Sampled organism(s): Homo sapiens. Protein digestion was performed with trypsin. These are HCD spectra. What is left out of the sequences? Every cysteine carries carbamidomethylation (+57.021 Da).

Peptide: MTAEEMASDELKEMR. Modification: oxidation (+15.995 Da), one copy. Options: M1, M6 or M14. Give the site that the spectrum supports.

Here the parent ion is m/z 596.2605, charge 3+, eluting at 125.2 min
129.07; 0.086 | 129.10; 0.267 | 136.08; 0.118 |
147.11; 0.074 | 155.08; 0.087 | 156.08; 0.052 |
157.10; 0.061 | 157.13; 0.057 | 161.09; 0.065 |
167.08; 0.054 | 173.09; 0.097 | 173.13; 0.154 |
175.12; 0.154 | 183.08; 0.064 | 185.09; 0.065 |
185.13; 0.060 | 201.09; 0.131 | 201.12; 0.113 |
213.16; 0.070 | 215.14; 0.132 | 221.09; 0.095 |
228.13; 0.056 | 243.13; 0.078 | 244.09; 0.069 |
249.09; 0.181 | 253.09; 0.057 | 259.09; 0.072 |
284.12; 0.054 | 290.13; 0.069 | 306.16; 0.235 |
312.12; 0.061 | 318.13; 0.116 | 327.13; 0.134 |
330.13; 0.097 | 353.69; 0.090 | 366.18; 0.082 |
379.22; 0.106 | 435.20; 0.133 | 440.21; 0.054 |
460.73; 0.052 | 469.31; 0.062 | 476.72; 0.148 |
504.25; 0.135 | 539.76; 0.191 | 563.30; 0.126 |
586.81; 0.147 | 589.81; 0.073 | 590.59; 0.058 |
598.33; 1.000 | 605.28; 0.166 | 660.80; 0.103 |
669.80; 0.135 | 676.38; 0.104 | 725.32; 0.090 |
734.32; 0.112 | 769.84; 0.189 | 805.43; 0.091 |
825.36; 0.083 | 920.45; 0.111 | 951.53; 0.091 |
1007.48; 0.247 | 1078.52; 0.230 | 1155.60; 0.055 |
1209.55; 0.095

The evidence from b2 at 249.09, y10²⁺ at 605.28 and y13²⁺ at 769.84 fits M1 and not M6. M1, not M14, is consistent with y2 at 306.16, y8 at 1007.48 and y9 at 1078.52. The modification resides on M1; written in full, M[Oxidation]TAEEMASDELKEMR.

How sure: 99%
Identified fragments: [(175.12, "y1"), (306.16, "y2"), (435.20, "y3"), (563.30, "y4"), (676.38, "y5"), (805.43, "y6"), (920.45, "y7"), (460.73, "y7²⁺"), (1007.48, "y8"), (504.25, "y8²⁺"), (1078.52, "y9"), (539.76, "y9²⁺"), (1209.55, "y10"), (605.28, "y10²⁺"), (669.80, "y11²⁺"), (734.32, "y12²⁺"), (769.84, "y13²⁺"), (249.09, "b2"), (660.80, "y11-H2O²⁺"), (725.32, "y12-H2O²⁺"), (185.09, "b2-CH4SO"), (221.09, "a2"), (590.59, "precursor-NH3³⁺"), (312.12, "int AEE-H2O"), (330.13, "int AEE")]